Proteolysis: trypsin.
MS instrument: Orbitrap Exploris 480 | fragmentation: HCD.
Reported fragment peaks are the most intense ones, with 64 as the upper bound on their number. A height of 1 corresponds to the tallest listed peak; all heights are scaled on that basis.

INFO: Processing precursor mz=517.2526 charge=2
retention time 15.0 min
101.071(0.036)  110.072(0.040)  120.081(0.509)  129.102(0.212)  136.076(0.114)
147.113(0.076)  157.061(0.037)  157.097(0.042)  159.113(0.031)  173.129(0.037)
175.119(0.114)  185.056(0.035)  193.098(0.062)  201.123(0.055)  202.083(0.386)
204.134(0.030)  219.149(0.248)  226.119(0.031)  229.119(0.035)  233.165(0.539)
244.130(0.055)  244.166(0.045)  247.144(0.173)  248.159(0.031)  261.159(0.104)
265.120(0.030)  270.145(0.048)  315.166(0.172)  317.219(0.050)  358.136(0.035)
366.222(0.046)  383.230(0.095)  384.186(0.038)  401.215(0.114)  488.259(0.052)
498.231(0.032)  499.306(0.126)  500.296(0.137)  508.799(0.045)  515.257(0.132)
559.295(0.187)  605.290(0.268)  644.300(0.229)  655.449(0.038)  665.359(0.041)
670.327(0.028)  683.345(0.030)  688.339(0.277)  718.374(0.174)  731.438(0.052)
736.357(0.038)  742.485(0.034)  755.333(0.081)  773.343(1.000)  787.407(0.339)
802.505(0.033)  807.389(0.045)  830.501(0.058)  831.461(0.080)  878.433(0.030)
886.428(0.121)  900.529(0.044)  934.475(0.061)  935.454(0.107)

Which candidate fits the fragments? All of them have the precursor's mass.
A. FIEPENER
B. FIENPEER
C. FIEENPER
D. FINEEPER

Answer: C
The counts of b and y ions that match are 5 for A, 5 for B, 7 for C and 5 for D.

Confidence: secure
Peaks accounted for: imm(F) (120.081); y1 (175.119); a2 (233.165); b2 (261.159); y3-NH3 (384.186); y3 (401.215); y4-NH3 (498.231); y4 (515.257); y5 (644.300); y6-H2O (755.333); y6 (773.343); y7 (886.428)